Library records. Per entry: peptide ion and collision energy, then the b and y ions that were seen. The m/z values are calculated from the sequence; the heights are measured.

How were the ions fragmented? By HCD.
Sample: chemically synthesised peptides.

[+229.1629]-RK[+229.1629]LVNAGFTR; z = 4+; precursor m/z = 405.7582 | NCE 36
175.119   57 [y1];
193.639   7 [b1^2];
212.121   7 [y3^2];
248.515   11 [b2^3];
276.167   48 [y2];
286.209   13 [b3^3];
319.232   9 [b4^3];
357.246   43 [b5^3];
372.268   7 [b2^2];
380.925   11 [b6^3];
399.933   72 [b7^3];
423.235   50 [y3];
428.810   9 [b3^2];
448.955   13 [b8^3];
478.344   17 [b4^2];
480.257   100 [y4];
482.638   22 [b9^3];
535.366   28 [b5^2];
551.294   43 [y5];
570.885   9 [b6^2];
599.395   57 [b7^2];
617.877   2 [y9^2];
665.337   30 [y6];
672.929   7 [b8^2];
764.405   7 [y7];
877.489   4 [y8]

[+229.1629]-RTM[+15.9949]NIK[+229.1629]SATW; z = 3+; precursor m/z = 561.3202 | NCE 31
205.097   71 [y1];
244.163   9 [b2^2];
306.145   100 [y2];
374.702   17 [b4^2];
609.873   20 [b6^2];
653.389   26 [b7^2];
688.908   63 [b8^2];
739.432   51 [b9^2];
821.472   57 [y5];
934.556   14 [y6];
1048.599   11 [y7]

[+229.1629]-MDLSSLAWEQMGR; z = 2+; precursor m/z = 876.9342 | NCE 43
175.119   42 [y1];
232.140   16 [y2];
361.211   21 [b1];
363.181   8 [y3];
476.238   100 [b2];
491.239   35 [y4];
589.322   21 [b3];
620.282   11 [y5];
676.354   21 [b4];
763.386   42 [b5];
806.361   11 [y6];
876.470   42 [b6];
947.507   46 [b7];
1077.515   8 [y9];
1164.547   9 [y10];
1277.631   23 [y11];
1392.658   9 [y12]